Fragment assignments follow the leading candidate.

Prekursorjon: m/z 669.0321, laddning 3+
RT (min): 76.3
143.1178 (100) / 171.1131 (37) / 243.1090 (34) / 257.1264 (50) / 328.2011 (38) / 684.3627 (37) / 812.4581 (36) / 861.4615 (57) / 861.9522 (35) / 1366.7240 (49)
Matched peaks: 812.46: y7 | 1366.72: y13 | 861.46: y18++ | 171.11: b2 | 143.12: a2 | 257.13: internal GGAA
Potential peptides: {"LGIGGAAVPAAADELAERRPA": "low"}
Precursor neutral mass: 2004.074 Da

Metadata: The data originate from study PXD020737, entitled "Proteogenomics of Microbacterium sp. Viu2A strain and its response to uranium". Sample organism: Microbacterium sp. Proteins were subjected to digestion with trypsin. The instrument used was Q Exactive HF.